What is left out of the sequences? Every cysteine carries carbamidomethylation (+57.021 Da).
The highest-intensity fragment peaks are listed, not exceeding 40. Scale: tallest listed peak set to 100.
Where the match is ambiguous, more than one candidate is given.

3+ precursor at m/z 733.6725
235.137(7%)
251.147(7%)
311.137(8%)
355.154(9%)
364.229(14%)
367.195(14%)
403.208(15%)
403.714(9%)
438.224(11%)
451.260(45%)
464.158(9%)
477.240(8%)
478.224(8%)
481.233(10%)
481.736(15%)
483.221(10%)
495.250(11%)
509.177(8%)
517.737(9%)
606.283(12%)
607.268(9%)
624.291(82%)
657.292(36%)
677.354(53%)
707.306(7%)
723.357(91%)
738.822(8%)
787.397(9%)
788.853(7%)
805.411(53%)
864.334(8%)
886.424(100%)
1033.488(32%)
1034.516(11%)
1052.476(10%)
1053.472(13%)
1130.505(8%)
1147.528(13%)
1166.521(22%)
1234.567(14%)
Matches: {"LHLSPEQCSNFYVEQYGK": "near certain, 99%"}
Modified residues: only the fixed ones | Elemental formula: C98H143N25O31S | Calculated monoisotopic mass: 2198.0103 Da | Precursor error: -6.6 ppm | Backbone bonds with an ion: 13 of 17 | Stretches of unproven order: L1-H2, P5-E6, Y16-K18
Fragment matches:
235.137(7%) = ?
251.147(7%) = b2+
311.137(8%) = int. FY
355.154(9%) = int. PEQ
364.229(14%) = b3+
367.195(14%) = y3+
403.208(15%) = b7++
403.714(9%) = ?
438.224(11%) = ?
451.260(45%) = b4+
464.158(9%) = ?
477.240(8%) = y4-H2O+
478.224(8%) = y4-NH3+
481.233(10%) = ?
481.736(15%) = ?
483.221(10%) = b8++
495.250(11%) = y4+
509.177(8%) = int. CSNF
517.737(9%) = b9-H2O++
606.283(12%) = y5-H2O+
607.268(9%) = y5-NH3+
624.291(82%) = y5+
657.292(36%) = b11++
677.354(53%) = b6+
707.306(7%) = ?
723.357(91%) = y6+
738.822(8%) = b12++
787.397(9%) = b7-H2O+
788.853(7%) = ?
805.411(53%) = b7+
864.334(8%) = ?
886.424(100%) = y7+
1033.488(32%) = y8+
1034.516(11%) = ?
1052.476(10%) = b9+
1053.472(13%) = ?
1130.505(8%) = y9-NH3+
1147.528(13%) = y9+
1166.521(22%) = b10+
1234.567(14%) = y10+

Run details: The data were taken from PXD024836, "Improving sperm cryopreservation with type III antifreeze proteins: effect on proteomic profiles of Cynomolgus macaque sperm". Experimental condition: organism: Macaca fascicularis; material: sperm. Protein digestion was performed with trypsin. The instrument in this experiment was timsTOF Pro.